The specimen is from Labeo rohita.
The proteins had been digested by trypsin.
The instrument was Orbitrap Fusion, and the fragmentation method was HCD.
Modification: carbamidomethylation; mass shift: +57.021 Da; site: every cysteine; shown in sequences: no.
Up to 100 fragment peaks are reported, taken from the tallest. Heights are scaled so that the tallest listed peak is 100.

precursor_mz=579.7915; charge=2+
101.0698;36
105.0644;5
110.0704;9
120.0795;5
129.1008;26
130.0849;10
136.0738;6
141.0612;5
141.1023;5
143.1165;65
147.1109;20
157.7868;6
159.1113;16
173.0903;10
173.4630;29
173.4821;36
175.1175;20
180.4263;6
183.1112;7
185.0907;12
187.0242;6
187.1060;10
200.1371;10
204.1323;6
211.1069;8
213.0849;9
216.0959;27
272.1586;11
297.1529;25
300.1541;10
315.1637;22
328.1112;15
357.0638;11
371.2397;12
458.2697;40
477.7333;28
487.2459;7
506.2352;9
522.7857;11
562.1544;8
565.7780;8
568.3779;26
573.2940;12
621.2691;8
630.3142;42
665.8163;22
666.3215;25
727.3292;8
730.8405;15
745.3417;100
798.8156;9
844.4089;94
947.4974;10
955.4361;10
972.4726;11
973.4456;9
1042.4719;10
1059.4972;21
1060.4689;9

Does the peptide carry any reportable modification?
No, none to report.

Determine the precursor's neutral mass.
Multiplying (m/z − 1.00728) by 2 gives a neutral mass of 1157.568 Da.

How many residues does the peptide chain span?
Peptide length = 11 residues.

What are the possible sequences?
1) VSQVDGDSPVR [0.99]

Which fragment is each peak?
101.0698	immonium Q
159.1113	a2
175.1175	y1
185.0907	int(SP)
187.1060	b2
216.0959	int(SQ)
297.1529	b3-18
315.1637	b3
371.2397	y3
458.2697	y4
477.7333	y9-18^2
573.2940	y5
630.3142	y6
727.3292	y7-18
745.3417	y7
844.4089	y8
955.4361	y9-17
972.4726	y9
1042.4719	y10-17
1059.4972	y10

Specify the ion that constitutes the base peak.
m/z: 745.3417 | Ion: y7 | Description: the last 7 residues (DGDSPVR), charge 1+

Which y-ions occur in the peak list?
y1, y3, y4, y5, y6, y7, y8, y9 and y10.

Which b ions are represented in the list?
b2 and b3.

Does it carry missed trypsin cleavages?
No, none.